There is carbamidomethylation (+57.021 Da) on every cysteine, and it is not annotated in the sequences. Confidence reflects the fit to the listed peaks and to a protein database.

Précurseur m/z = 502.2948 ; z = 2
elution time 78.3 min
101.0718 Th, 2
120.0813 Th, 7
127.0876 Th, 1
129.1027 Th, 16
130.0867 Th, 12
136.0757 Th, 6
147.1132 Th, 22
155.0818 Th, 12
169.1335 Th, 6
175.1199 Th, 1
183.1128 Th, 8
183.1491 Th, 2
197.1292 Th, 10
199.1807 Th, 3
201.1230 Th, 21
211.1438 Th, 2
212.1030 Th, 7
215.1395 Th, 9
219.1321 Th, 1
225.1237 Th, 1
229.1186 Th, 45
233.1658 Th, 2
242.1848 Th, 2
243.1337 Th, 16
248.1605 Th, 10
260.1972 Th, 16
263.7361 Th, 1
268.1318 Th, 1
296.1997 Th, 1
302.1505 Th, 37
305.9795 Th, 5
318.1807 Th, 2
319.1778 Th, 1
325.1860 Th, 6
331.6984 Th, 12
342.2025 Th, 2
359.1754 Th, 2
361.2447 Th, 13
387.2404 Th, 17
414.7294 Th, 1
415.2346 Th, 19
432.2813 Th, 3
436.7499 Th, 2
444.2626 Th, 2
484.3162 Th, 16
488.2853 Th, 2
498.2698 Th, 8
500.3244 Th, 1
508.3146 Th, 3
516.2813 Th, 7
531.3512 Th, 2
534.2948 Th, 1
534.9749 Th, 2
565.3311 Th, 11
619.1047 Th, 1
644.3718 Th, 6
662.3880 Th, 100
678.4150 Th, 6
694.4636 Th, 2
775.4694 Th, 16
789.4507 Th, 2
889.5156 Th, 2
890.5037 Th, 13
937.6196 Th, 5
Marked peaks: 147.1132 (y1 +K), 248.1605 (y2 +T), 361.2447 (y3 +I), 508.3146 (y4 +F), 565.3311 (y5 +G), 662.3880 (y6 +P), 331.6984 (y6²⁺), 775.4694 (y7 +I), 890.5037 (y8 +D), 229.1186 (b2 +ID), 342.2025 (b3 +I), 129.1027 (y1-H2O), 130.0867 (y1-NH3), 644.3718 (y6-H2O), 436.7499 (y8-H2O²⁺), 201.1230 (a2), 127.0876 (int. PG-CO), 155.0818 (int. PG), 183.1491 (int. IP-CO), 197.1292 (int. IT-H2O), 211.1438 (int. IP), 215.1395 (int. IT), 302.1505 (int. PGF), 318.1807 (int. GFI), 415.2346 (int. IPGF), 516.2813 (int. PGFIT), 120.0813 (Imm-F)
Peptide matches:
#1 IDIPGFITK | confident, 99%
PTMs: none
Formula: C48H78N10O13
Monoisotopic mass: 1002.5750 Da
Precursor error: +0.1 ppm
Organism: Clostridioides difficile
Cleavage: one end was not made by the enzyme

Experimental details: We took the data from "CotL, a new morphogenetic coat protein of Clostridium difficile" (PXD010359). Taxonomy: Clostridioides difficile 630. Conditions of this sample: strain: 630; material: spores; extract: total spore proteins, urea 8 M. The proteins had been digested by trypsin. The mass spectrometer used was Q Exactive HF, with HCD as the fragmentation method.